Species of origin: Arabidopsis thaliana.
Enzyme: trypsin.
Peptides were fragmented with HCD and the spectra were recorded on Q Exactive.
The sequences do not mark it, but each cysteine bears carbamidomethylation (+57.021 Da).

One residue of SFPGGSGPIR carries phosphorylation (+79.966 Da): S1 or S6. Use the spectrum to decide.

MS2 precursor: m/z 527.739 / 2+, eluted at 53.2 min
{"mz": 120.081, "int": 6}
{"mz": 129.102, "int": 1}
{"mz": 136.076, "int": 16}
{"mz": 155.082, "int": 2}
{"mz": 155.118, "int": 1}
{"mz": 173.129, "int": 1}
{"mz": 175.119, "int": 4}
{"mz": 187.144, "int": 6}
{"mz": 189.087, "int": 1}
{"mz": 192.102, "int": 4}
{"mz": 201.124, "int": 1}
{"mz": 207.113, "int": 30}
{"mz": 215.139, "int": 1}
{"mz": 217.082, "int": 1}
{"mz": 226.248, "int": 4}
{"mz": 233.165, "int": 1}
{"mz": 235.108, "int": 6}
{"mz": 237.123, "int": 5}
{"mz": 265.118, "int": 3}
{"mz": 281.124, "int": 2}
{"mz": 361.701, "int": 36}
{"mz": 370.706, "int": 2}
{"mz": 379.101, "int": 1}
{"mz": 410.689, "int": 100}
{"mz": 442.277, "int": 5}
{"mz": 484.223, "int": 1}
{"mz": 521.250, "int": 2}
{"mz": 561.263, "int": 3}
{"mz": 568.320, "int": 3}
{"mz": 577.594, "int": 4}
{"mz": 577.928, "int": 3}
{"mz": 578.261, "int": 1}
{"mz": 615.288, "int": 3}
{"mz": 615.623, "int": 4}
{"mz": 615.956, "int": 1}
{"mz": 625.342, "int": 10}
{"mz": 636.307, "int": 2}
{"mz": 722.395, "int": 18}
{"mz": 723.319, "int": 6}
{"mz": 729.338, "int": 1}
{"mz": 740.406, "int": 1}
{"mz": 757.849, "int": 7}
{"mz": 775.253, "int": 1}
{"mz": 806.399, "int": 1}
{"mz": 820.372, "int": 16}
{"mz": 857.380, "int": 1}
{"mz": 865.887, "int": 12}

S6 carries the modification: SFPGGS(ph)GPIR. b2 at 235.108, y8^2 at 410.689 and y8 at 820.372 can be matched with the modification on S6, but not with it on S1.

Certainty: near certain
Peak identities: 120.081 [immonium F]; 155.082 [PG internal]; 175.119 [y1]; 207.113 [a2]; 235.108 [b2]; 361.701 [y8-H3PO4^2]; 379.101 [PGGS(ph) internal]; 410.689 [y8^2]; 442.277 [y4]; 484.223 [y9^2]; 568.320 [y6-H3PO4]; 625.342 [y7-H3PO4]; 722.395 [y8-H3PO4]; 723.319 [y7]; 820.372 [y8]